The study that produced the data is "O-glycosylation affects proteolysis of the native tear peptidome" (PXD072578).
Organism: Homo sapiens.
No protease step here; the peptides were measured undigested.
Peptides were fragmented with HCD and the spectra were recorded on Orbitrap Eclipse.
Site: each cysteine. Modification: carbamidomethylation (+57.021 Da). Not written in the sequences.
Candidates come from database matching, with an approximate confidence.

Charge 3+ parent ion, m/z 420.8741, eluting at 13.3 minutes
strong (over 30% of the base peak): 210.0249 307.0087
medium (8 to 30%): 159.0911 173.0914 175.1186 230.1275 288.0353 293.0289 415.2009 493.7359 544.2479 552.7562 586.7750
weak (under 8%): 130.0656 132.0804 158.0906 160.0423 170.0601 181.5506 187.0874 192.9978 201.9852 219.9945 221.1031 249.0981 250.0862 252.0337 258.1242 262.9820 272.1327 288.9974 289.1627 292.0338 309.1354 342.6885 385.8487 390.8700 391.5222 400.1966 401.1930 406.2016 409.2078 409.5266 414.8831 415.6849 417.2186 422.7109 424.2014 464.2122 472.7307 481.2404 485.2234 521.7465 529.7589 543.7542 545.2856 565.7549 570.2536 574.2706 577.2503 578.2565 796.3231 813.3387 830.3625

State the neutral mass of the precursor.
From (m/z − 1.00728) × 3 we get 1259.600 Da.

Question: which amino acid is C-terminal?
Arginine (R)

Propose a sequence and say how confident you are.
AWRNRCQNR
Posterior probability: 0.99
Other candidates: n/a

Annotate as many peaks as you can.
175.1186,y1
289.1627,y2
417.2186,y3
577.2503,y4
424.2014,y6++
258.1242,b2
342.6885,b5++
543.7542,b8++
158.0906,y1-NH3
272.1327,y2-NH3
400.1966,y3-NH3
830.3625,y6-NH3
415.6849,y6-NH3++
493.7359,y7-NH3++
586.7750,y8-NH3++
230.1275,a2
415.2009,parent-NH3+++
159.0911,imm W